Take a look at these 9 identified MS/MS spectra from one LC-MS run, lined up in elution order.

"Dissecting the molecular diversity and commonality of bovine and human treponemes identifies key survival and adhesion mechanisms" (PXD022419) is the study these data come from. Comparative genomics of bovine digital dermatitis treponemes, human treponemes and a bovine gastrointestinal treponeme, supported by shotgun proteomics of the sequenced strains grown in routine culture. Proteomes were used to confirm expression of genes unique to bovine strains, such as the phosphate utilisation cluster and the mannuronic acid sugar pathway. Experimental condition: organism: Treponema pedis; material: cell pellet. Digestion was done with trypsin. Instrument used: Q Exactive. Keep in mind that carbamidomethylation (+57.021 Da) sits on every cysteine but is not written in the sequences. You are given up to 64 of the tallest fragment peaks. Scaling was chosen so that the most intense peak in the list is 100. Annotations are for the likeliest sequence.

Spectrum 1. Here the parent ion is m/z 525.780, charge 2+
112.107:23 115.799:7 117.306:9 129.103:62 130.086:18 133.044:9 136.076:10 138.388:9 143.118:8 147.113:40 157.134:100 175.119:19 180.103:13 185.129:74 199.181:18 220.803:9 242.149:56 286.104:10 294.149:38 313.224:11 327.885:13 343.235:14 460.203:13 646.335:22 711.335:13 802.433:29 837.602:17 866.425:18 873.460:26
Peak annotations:
y1 147.113
y2 294.149
y8 866.425
b2 185.129
b3 242.149
y1-H2O 129.103
y1-NH3 130.086
y3-CH4SO 343.235
y8-CH4SO 802.433
a2 157.134
Match: IAGVSSEIM(ox)K
Match confidence: 0.90
Other contenders: none close
Chemical formula: C44H79N11O16S; Order not shown by the fragments: I1-A2, V4-I8

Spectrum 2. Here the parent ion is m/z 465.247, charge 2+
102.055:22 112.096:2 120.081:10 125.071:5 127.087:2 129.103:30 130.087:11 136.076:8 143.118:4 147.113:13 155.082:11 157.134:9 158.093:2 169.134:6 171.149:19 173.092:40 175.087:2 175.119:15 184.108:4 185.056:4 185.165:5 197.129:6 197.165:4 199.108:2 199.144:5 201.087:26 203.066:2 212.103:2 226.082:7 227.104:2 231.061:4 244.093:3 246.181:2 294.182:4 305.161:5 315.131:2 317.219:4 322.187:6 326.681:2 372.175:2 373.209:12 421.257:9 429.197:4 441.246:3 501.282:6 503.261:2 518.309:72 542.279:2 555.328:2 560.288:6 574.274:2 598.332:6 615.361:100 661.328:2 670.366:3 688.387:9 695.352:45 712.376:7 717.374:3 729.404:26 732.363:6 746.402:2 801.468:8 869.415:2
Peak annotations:
y1 175.119
y2 322.187
y3 421.257
y4 518.309
y5 615.361
y6 729.404
b2 201.087
b3 315.131
y1-NH3 158.093
y2-NH3 305.161
y4-NH3 501.282
y5-NH3 598.332
y6-NH3 712.376
a2 173.092
int. PV-CO 169.134
int. NP-CO 184.108
int. PV 197.129
int. NP 212.103
int. EN-H2O 226.082
int. EN 244.093
int. PPV 294.182
imm(E) 102.055
imm(F) 120.081
Match: AENPPVFR
Match confidence: 0.99
Other contenders: none close
Chemical formula: C42H64N12O12; Order not shown by the fragments: A1-E2

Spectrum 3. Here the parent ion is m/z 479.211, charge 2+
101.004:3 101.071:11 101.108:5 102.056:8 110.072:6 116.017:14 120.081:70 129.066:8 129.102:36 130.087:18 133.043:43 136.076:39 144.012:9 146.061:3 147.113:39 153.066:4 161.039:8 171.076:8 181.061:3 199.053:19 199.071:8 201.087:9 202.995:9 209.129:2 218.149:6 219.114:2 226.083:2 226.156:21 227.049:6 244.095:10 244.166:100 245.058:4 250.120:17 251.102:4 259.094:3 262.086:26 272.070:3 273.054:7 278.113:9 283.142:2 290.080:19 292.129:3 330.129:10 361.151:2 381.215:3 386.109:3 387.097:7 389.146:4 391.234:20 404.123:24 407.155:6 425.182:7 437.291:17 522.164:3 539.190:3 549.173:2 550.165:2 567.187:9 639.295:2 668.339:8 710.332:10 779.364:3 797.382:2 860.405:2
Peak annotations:
y1 147.113
y2 244.166
y3 391.234
y5 668.339
y6 797.382
b2 290.080
b3 404.123
b4 567.187
y1-H2O 129.102
y1-NH3 130.087
y2-H2O 226.156
b2-H2O 272.070
b3-H2O 386.109
b3-NH3 387.097
b4-H2O 549.173
b4-NH3 550.165
a1 133.043
a2 262.086
a4 539.190
int. EN-H2O 226.083
int. EN 244.095
int. NY-CO 250.120
int. NY 278.113
int. ENY-H2O 389.146
int. ENY 407.155
int. NYF 425.182
imm(K) 101.108
imm(E) 102.056
imm(F) 120.081
imm(Y) 136.076
Match: CENYFPK
Match confidence: 0.99
Other contenders: none close
Chemical formula: C43H60N10O13S; Order not shown by the fragments: none

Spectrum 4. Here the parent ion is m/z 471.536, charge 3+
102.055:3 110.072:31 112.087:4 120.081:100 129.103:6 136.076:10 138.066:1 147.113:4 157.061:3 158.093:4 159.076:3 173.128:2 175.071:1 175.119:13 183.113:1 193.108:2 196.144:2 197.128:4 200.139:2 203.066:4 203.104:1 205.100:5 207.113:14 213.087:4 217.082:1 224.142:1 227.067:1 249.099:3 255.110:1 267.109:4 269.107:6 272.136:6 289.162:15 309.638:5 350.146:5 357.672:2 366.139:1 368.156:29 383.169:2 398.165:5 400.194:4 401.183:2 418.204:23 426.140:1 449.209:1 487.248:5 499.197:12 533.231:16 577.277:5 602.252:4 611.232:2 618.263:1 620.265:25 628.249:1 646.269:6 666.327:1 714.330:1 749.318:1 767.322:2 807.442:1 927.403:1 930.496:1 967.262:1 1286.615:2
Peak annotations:
y1 175.119
y2 289.162
y3 418.204
y4 533.231
y5 620.265
b3 368.156
b4 499.197
b5 646.269
y1-NH3 158.093
y2-NH3 272.136
y3-H2O 400.194
y5-H2O 602.252
y6-H2O 749.318
b2-H2O 213.087
b3-H2O 350.146
b5-H2O 628.249
b10-NH3(2+) 611.232
a2 203.104
int. SD-CO 175.071
int. SD 203.066
int. EH-H2O 249.099
int. EH 267.109
int. HM 269.107
imm(E) 102.055
imm(H) 110.072
imm(R-NH3) 112.087
imm(F) 120.081
Match: TEHMFFSDENR
Match confidence: 0.99
Other contenders: none close
Chemical formula: C60H85N17O21S; Order not shown by the fragments: T1-H3

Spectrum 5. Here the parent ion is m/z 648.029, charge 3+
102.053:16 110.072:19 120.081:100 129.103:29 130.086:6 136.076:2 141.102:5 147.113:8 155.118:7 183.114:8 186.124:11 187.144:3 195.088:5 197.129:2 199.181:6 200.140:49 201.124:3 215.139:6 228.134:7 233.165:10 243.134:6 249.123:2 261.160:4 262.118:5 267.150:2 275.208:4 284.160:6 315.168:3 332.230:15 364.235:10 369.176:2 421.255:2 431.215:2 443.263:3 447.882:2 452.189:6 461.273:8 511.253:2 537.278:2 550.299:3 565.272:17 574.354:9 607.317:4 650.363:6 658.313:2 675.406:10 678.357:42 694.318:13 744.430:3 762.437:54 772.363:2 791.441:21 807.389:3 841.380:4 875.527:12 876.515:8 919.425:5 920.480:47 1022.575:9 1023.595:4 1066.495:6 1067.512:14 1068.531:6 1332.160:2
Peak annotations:
y1 147.113
y2 275.208
y3 332.230
y4 461.273
y5 574.354
y6 675.406
y7 762.437
y8 875.527
y9 1022.575
b3 364.235
b4 421.255
b5 550.299
b6 607.317
b7 678.357
b8 791.441
b9 920.480
y1-H2O 129.103
y1-NH3 130.086
y4-H2O 443.263
y7-H2O 744.430
a2 199.181
a7 650.363
int. LS-H2O 183.114
int. GK 186.124
int. TL-CO 187.144
int. HG 195.088
int. TL-H2O 197.129
int. LS 201.124
int. TL 215.139
int. FL-CO 233.165
int. LE 243.134
int. FL 261.160
int. EGK 315.168
int. STLE 431.215
imm(H) 110.072
imm(F) 120.081
Match: IIHGEGALEFLSTLEGKK
Match confidence: 0.99
Other contenders: none close
Chemical formula: C88H144N22O27; Order not shown by the fragments: I1-H3
Likely co-fragmented peptide: NIFFNFNSYK (2+, m/z 647.32): b2 228.134, y4 511.253, y6 772.363, y7 919.425, y8 1066.495

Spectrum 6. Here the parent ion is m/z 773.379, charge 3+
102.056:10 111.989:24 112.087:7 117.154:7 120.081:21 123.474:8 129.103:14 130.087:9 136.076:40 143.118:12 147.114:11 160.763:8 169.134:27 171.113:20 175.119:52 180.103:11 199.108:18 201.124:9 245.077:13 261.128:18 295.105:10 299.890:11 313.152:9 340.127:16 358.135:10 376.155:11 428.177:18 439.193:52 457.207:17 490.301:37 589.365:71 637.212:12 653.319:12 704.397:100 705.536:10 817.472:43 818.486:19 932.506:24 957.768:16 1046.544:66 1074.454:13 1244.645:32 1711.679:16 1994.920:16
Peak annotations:
y1 175.119
y4 490.301
y5 589.365
y6 704.397
y7 817.472
y8 932.506
y9 1046.544
y11 1244.645
b4 358.135
b5 457.207
b4-H2O 340.127
b5-H2O 439.193
a1 102.056
int. PT-CO 171.113
int. PT 199.108
int. VT 201.124
int. DE 245.077
int. LM(ox) 261.128
int. PTN 313.152
int. M(ox)LD 376.155
int. PTND 428.177
imm(R-NH3) 112.087
Match: EGGNVLM(ox)LDEPTNDLDVTTLR
Match confidence: 0.99
Other contenders: none close
Chemical formula: C96H160N26O38S; Order not shown by the fragments: E1-N4, L6-E10, P11-T12, T18-L20

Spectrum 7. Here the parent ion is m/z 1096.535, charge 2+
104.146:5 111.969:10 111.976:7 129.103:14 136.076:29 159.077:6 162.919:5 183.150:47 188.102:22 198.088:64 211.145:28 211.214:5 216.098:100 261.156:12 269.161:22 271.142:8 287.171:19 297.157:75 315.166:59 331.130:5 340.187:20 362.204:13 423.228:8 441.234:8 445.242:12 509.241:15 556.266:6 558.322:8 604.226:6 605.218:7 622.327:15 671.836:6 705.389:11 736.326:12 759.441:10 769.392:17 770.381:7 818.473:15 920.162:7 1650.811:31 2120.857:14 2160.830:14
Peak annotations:
y2 261.156
y3 362.204
y4 509.241
y5 622.327
y6 769.392
b2 216.098
b3 315.166
y1-H2O 129.103
y4-CH4SO 445.242
y5-CH4SO 558.322
y6-CH4SO 705.389
y7-CH4SO 818.473
b2-H2O 198.088
b3-H2O 297.157
a2 188.102
a3 287.171
int. PI-CO 183.150
int. PI 211.145
int. PIE 340.187
int. PIET 441.234
imm(Y) 136.076
Match: NTVYPIETDGGYLFLM(ox)TNK
Match confidence: 0.90
Other contenders: none close
Chemical formula: C99H150N22O32S; Order not shown by the fragments: N1-T2, Y4-L13, N18-K19

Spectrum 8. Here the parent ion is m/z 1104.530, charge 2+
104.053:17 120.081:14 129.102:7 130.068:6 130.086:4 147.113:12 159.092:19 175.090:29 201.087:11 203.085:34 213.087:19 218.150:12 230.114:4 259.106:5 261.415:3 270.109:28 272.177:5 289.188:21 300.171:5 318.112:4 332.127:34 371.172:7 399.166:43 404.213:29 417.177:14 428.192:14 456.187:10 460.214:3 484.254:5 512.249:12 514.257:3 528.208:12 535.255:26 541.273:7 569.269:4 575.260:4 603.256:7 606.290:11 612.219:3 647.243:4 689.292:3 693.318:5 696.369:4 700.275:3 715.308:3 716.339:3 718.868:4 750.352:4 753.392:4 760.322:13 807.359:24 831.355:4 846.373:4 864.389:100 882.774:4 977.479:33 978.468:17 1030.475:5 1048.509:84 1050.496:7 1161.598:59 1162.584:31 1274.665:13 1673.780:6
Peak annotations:
y1 147.113
y2 218.150
y3 289.188
y4 404.213
y5 535.255
y6 606.290
y7 693.318
y8 750.352
y9 807.359
y10 864.389
y11 977.479
y12 1048.509
y13 1161.598
y14 1274.665
b2 203.085
b3 332.127
b17 1673.780
y1-H2O 129.102
y1-NH3 130.086
y10-H2O 846.373
a2 175.090
int. AE 201.087
int. PD 213.087
int. GPD 270.109
int. WI-CO 272.177
int. WI 300.171
int. AMD 318.112
int. PDW 399.166
int. FGPD 417.177
int. GPDW 456.187
int. PDWI 512.249
int. PDWIIA 696.369
imm(M) 104.053
imm(F) 120.081
imm(W) 159.092
Match: MAEFGPDWIIALGGGSAMDAAK
Match confidence: 0.99
Other contenders: none close
Chemical formula: C98H150N24O30S2; Order not shown by the fragments: M1-A2, F4-W8

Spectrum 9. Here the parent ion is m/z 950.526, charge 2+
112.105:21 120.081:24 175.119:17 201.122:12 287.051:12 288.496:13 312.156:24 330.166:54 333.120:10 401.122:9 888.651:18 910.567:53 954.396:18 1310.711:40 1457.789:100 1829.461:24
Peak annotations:
y1 175.119
y8 910.567
y12 1310.711
y13 1457.789
b3 330.166
b3-H2O 312.156
imm(F) 120.081
Match: ITDIFGDEVPILIGLER
Match confidence: 0.90
Other contenders: none close
Chemical formula: C87H142N20O27; Order not shown by the fragments: I1-D3, G6-V9, P10-E16